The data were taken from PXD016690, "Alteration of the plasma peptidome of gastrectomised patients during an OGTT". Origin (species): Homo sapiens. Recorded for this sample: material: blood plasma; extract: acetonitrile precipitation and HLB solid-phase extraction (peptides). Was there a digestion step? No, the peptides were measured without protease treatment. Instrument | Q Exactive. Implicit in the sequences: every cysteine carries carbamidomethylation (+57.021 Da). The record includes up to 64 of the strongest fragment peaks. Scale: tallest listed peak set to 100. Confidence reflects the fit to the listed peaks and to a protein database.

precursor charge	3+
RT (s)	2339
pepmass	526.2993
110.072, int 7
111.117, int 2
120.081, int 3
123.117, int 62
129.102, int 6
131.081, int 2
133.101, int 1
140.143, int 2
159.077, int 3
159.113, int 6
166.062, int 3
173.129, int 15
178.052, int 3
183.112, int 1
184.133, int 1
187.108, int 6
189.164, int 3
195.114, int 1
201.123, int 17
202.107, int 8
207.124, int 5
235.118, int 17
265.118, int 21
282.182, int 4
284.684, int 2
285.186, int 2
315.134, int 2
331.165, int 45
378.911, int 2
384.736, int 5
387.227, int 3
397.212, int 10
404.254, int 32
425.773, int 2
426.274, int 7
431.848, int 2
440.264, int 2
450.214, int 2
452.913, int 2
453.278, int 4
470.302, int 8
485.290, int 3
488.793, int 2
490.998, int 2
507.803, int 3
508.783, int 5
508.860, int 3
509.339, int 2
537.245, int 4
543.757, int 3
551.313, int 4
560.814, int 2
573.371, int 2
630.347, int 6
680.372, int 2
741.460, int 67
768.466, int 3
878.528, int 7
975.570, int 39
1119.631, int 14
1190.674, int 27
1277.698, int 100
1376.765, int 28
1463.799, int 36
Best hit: LSVSAGSPHPAIARLT
Confidence: 99%
Alternative assignments: n/a
Molecular formula: C69H117N21O21
Theoretical neutral mass: 1575.8733 Da
Error: +1.8 ppm
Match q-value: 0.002
Measured neutral mass: 1575.876 Da
Order not fixed by the main ion series: G6-S7, P10-A11, I12-T16
Matched peaks: y(13) 1277.698 | y(7) 741.460 | y(9) 975.570 | y(15) 1463.799 | y(14) 1376.765 | y(12) 1190.674 | b(2) 201.123 | internal-PH 235.118 | a(2) 173.129 | y(11) 1119.631 | imm. H 110.072 | y(8) 878.528 | internal-SV 187.108 | y(13)-H2O++ 630.347 | internal-SV-CO 159.113 | internal-PH-CO 207.124 | b(3)-H2O 282.182 | y(11)-H2O++ 551.313 | b(4) 387.227 | internal-SA 159.077 | y(14)-NH3++ 680.372 | y(5) 573.371 | internal-SA-CO 131.081 | b(2)-H2O 183.112